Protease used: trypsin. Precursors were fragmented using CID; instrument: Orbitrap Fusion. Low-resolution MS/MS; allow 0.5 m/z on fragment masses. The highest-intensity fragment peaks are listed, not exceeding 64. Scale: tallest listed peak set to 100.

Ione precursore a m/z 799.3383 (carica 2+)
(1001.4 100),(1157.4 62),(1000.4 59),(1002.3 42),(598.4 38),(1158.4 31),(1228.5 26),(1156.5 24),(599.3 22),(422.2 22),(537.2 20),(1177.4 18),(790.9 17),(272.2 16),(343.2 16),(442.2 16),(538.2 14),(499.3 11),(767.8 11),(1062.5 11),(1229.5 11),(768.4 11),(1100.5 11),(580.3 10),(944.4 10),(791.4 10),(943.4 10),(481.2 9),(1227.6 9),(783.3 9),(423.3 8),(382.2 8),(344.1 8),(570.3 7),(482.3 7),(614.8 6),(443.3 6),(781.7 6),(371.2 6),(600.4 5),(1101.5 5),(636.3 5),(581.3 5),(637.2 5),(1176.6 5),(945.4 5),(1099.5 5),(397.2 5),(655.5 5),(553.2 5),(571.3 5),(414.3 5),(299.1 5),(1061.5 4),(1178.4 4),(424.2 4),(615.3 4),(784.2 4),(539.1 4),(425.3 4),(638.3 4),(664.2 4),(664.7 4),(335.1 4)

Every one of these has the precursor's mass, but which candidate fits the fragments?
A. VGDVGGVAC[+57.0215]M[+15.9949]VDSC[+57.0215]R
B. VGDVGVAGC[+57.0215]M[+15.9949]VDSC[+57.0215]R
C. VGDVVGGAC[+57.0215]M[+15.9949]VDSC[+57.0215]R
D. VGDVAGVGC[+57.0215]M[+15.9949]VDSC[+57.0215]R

D, sequence VGDVAGVGC[+57.0215]M[+15.9949]VDSC[+57.0215]R.

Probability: 0.99
Annotation: b3 = 272.2 | y2 = 335.1 | a4 = 343.2 | b4 = 371.2 | a5 = 414.3 | y3 = 422.2 | y3 M+1 = 423.3 | b5 = 442.2 | b5 M+1 = 443.3 | b6-H2O = 481.2 | b6 = 499.3 | y4 = 537.2 | b7-H2O = 580.3 | b7 = 598.4 | y5 = 636.3 | b8 = 655.5 | y6 = 783.3 | y6 M+1 = 784.2 | y7 = 943.4 | b10-H2O = 944.4 | y8 = 1000.4 | b11 = 1061.5 | y9 = 1099.5 | y10 = 1156.5 | b12 = 1176.6 | y11 = 1227.6